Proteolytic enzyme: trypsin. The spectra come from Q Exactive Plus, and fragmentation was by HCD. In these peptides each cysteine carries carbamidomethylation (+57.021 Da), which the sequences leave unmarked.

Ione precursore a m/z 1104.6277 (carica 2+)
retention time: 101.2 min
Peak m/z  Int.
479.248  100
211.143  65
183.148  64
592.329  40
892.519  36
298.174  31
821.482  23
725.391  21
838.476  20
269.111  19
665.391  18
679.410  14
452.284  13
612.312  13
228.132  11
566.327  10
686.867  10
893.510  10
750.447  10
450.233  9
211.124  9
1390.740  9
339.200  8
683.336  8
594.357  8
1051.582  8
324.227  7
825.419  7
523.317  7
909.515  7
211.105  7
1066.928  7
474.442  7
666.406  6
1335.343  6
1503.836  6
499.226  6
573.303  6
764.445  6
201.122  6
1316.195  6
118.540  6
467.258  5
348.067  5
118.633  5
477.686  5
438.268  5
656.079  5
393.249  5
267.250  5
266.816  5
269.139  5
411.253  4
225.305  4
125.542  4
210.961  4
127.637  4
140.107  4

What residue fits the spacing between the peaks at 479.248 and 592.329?
Between the peaks lies a gap of 113.081, matching leucine or isoleucine (L/I), for which the residue mass is 113.084.

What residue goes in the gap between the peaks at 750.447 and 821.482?
The distance between the peaks is 71.035, which fits the residue mass of alanine (A), 71.037.

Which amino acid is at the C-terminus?
Y, that is, tyrosine.

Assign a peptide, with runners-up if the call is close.
VQPLGAIAAAPWGSALILPISY
Reliability: firm

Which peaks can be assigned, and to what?
211.105 b2-NH3, 228.132 b2, 269.111 y2, 298.174 PIS internal, 324.227 ILP internal, 339.200 QPL internal, 438.268 b4, 452.284 PLGAI internal, 479.248 y4, 499.226 PWGSA internal, 523.317 PLGAIA internal, 566.327 b6, 592.329 y5, 612.312 PWGSAL internal, 679.410 b7, 750.447 b8, 821.482 b9, 892.519 b10, 1390.740 b15